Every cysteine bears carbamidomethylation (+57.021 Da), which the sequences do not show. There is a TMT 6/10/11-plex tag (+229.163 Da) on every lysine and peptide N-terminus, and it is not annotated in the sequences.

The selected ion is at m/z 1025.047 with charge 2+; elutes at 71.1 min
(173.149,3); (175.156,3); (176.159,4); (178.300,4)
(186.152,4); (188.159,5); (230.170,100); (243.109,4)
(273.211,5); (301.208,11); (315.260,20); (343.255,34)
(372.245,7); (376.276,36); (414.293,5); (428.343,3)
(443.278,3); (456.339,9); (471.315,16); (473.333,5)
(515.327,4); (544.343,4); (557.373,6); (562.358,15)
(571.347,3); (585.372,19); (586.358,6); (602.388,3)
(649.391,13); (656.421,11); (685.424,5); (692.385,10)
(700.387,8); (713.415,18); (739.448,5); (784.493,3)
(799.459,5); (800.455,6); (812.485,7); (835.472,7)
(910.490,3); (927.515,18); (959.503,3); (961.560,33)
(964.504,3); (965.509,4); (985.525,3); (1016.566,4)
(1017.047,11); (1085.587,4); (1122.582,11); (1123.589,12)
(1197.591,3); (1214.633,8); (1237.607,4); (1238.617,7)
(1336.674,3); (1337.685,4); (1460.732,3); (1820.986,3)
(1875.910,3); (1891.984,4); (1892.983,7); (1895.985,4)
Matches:
#1 LQNQVN[Deamidated]GTEWSWK | confident
Mods: deamidation on N6
Elemental formula: C87[13C]8H143N21[15N]2O27
Calculated monoisotopic mass: 2048.0733 Da
Share of listed intensity explained: 59%
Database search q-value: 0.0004
Source protein: Exportin-1 (Xpo1, Q6P5F9)
Protein positions: 480-492
Taxon: Mus musculus
Residues whose order the peaks leave open: N3-Q4, G7-T8
What each peak is: 376.276 [y1], 562.358 [y2], 649.391 [y3], 835.472 [y4], 964.504 [y5], 1122.582 [y7], 1237.607 [y8], 1336.674 [y9], 343.255 [b1], 471.315 [b2], 713.415 [b4], 812.485 [b5], 927.515 [b6], 1085.587 [b8], 1214.633 [b9], 544.343 [y2-H2O], 910.490 [b6-NH3], 1197.591 [b9-NH3], 315.260 [a1], 685.424 [a4], 784.493 [a5], 230.170 [intact tag], 965.509 [y5 isotope], 1123.589 [y7 isotope], 1337.685 [y9 isotope]

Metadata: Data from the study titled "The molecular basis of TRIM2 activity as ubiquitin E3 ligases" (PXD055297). The study covers Homo sapiens and Mus musculus. Protein digestion was performed with trypsin. Dissociation method: HCD.